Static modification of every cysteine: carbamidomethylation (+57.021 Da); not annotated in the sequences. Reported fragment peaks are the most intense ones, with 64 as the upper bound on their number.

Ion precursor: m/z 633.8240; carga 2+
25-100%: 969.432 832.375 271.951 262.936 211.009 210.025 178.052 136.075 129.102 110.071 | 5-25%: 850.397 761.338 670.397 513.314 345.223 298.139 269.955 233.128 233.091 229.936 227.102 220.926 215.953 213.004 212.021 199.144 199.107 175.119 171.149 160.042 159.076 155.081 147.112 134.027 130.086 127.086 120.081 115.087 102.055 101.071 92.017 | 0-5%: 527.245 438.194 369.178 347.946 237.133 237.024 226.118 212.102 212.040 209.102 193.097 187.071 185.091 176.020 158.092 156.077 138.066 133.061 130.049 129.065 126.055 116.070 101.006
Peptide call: VVVHAGEDDLGR - 99%
Mods: none | Chemical formula: C53H87N17O19 | Calculated mass: 1265.6364 Da | Error: -2.3 ppm | Explained intensity: 27% | Bonds covered: 6 of 11 | From protein: Extracellular superoxide dismutase [Cu-Zn] (SOD3, P08294) | Protein positions: 178-189 | Cleavage: one end was not made by the enzyme | Order not shown by the fragments: G6-D9, L10-G11
Ion assignments: y(1) at 175.119; y(3) at 345.223; y(7) at 761.338; y(8) at 832.375; y(9) at 969.432; b(2) at 199.144; y(1)-17 at 158.092; a(2) at 171.149; immonium E at 102.055; immonium H at 110.071

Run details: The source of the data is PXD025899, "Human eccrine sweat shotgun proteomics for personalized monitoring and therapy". The sample derives from Homo sapiens. Recorded for this sample: material: eccrine sweat; clinical group: healthy. enzyme=trypsin. Instrument for these spectra: Q Exactive Plus. Fragment peaks have been charge-reduced to 1+ wherever their charge could be determined.